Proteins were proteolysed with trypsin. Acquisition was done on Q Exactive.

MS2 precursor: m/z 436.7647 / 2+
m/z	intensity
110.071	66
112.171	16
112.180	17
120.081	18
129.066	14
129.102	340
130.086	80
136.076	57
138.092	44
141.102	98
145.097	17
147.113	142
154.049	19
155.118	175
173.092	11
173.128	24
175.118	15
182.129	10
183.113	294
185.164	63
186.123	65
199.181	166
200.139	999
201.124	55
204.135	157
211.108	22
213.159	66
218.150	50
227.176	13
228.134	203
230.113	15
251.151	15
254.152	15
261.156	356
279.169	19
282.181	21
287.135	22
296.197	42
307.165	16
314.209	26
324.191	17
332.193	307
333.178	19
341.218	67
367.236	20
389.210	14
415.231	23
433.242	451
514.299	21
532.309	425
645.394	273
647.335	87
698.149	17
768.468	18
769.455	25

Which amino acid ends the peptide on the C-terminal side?
Lysine (K)

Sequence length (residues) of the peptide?
Length: 9 residues.

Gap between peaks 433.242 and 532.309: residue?
Observed difference: 99.067. Matching residue: valine (V). Residue mass: 99.068.

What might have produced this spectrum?
NLIVTAGGK [99%]

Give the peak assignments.
200.14: a2, 433.24: y5, 532.31: y6, 261.16: y3, 129.10: y1-H2O, 332.19: y4, 183.11: int(VT-H2O), 645.39: y7, 228.13: b2, 199.18: int(LI-CO), 204.14: y2, 147.11: y1, 130.09: y1-NH3, 341.22: b3, 213.16: int(IV), 186.12: y2-H2O, 185.16: int(IV-CO), 201.12: int(VT), 296.20: int(IVT-H2O), 314.21: int(IVT), 173.13: int(VT-CO), 415.23: y5-H2O, 211.11: b2-NH3, 287.14: int(TAGG), 514.30: y6-H2O, 145.10: int(TA-CO), 324.19: b3-NH3, 230.11: int(TAG), 129.07: int(AG), 227.18: int(LI), 173.09: int(TA)

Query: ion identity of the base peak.
m/z 200.139 is labelled a2, which refers to the first 2 residues (NL), charge 1+, minus CO.